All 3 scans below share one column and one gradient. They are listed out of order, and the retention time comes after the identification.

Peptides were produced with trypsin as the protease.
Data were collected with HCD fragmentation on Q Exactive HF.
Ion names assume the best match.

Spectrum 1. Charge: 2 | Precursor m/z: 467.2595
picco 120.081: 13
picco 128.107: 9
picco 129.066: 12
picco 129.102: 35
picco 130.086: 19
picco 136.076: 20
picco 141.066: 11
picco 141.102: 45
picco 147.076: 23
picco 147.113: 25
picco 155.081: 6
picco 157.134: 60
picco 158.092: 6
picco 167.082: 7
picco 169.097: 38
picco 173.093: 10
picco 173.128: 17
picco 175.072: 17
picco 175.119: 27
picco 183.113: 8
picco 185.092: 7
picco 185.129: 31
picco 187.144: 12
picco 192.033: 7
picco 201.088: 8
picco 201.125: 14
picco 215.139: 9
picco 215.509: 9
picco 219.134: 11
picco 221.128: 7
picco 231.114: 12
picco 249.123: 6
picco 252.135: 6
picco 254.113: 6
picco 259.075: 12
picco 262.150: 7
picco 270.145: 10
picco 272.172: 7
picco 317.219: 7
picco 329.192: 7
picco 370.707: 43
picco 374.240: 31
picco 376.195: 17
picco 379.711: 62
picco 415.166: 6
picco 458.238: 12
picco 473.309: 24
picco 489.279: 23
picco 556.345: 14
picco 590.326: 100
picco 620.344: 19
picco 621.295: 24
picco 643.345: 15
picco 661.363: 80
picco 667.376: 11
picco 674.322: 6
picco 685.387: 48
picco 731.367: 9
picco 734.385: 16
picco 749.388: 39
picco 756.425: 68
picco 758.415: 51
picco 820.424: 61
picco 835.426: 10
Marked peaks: 317.219 y3 +GKL, 473.309 y5 +GV, 620.344 y6 +M[+15.9949], 749.388 y7 +E, 820.424 y8 +A, 185.129 b2 +LA, 674.322 b7, 556.345 y6-CH4SO, 685.387 y7-CH4SO, 756.425 y8-CH4SO, 157.134 a2
Likeliest peptide: LAEM[+15.9949]GVGKL
Reliability: 98%
Runners-up: nothing close
Retention time: 11.9 min

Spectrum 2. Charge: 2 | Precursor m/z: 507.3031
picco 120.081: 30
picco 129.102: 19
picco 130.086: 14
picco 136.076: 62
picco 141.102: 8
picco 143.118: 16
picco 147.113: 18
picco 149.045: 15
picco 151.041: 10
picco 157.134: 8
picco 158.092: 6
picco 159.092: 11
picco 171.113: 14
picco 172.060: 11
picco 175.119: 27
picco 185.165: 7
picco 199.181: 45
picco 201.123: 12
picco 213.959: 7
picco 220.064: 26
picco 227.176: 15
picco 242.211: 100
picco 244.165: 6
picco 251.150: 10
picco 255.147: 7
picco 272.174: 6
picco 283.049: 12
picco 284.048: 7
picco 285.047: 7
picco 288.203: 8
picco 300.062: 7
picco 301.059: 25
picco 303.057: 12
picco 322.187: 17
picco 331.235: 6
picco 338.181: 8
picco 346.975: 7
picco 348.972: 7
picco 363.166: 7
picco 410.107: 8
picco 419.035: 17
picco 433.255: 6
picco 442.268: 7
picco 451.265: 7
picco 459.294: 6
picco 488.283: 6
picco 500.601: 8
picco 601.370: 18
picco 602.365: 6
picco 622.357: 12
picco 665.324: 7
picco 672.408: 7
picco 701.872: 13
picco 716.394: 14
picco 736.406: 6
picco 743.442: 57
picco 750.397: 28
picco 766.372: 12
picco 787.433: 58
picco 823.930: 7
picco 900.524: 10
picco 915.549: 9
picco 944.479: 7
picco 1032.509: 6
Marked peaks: 175.119 y1 +R, 288.203 y2 +L, 488.283 y4 +EA, 601.370 y5 +I, 716.394 y6 +D, 787.433 y7 +A, 900.524 y8 +L, 227.176 b2 +LL, 158.092 y1-NH3, 199.181 a2
Likeliest peptide: LLADIEALR
Reliability: 99%
Runners-up: nothing close
Retention time: 21.3 min

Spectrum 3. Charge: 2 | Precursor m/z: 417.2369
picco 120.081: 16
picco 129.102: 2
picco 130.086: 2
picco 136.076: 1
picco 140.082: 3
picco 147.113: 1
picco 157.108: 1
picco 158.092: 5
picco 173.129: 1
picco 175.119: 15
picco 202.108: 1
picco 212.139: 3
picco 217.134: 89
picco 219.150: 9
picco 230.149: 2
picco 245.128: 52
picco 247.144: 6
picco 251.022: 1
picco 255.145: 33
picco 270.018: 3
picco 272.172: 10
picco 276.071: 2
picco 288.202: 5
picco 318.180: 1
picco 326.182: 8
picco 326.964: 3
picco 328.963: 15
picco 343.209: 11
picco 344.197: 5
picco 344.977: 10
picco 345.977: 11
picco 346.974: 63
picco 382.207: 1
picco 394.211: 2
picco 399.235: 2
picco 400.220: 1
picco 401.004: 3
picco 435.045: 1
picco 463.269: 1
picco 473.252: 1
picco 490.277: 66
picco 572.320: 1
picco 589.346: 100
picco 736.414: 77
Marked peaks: 175.119 y1 +R, 272.172 y2 +P, 343.209 y3 +A, 490.277 y4 +F, 589.346 y5 +V, 736.414 y6 +F, 245.128 b2 +PF, 344.197 b3 +V, 157.108 y1-H2O, 158.092 y1-NH3, 255.145 y2-NH3, 572.320 y5-NH3, 326.182 b3-H2O, 473.252 b4-H2O, 217.134 a2, 219.150 internal FV-CO, 247.144 internal FV, 318.180 internal VFA, 394.211 internal FVF, 120.081 imm F
Likeliest peptide: PFVFAPR
Reliability: 99%
Runners-up: nothing close
Retention time: 20.9 min